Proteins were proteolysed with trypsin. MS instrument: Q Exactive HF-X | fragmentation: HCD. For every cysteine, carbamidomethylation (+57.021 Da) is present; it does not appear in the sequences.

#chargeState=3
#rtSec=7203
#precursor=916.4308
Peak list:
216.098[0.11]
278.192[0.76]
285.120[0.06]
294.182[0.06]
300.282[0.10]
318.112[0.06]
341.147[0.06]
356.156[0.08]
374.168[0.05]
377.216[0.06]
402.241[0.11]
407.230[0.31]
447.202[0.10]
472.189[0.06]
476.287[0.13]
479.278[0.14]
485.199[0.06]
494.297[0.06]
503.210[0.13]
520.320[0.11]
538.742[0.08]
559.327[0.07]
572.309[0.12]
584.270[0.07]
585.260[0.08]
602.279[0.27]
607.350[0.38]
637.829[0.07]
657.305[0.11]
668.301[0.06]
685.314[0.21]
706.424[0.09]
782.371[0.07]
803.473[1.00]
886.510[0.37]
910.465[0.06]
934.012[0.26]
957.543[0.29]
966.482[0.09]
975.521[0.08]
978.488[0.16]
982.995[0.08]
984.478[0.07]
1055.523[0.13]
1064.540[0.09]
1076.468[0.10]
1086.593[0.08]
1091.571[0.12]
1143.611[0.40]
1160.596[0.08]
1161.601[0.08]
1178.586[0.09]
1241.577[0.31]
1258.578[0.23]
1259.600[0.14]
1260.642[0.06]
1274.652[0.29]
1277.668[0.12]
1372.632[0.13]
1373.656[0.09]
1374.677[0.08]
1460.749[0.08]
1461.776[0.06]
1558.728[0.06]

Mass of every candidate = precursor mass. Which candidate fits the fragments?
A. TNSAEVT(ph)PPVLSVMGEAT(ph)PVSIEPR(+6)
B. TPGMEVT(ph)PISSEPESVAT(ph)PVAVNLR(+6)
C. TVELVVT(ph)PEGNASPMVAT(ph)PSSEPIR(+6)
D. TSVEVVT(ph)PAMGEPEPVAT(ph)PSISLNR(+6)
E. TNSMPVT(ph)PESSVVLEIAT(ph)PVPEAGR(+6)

A

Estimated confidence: very high
Fragment matches: 216.098 = b2, 278.192 = y2, 285.120 = b3-H2O, 294.182 = int(PPV), 318.112 = int(MGE), 356.156 = b4-H2O, 374.168 = b4, 402.241 = y7^2, 407.230 = y3, 479.278 = y9-H3PO4^2, 485.199 = b5-H2O, 494.297 = int(PPVLS), 503.210 = b5, 520.320 = y4, 572.309 = y11-H3PO4^2, 584.270 = b6-H2O, 602.279 = b6, 607.350 = y5, 637.829 = y12-H3PO4^2, 685.314 = b7-H3PO4, 706.424 = y6, 782.371 = b8-H3PO4, 803.473 = y7, 886.510 = y8-H3PO4, 934.012 = y18-H3PO4^2, 957.543 = y9-H3PO4, 966.482 = y8-H2O, 978.488 = b10-H3PO4, 982.995 = y18^2, 984.478 = y8, 1055.523 = y9, 1076.468 = b10, 1086.593 = y10-H3PO4, 1091.571 = b11-H3PO4, 1143.611 = y11-H3PO4, 1241.577 = y11, 1258.578 = b12-H2O, 1274.652 = y12-H3PO4, 1277.668 = b13-H3PO4, 1372.632 = y12, 1460.749 = y14-H3PO4, 1558.728 = y14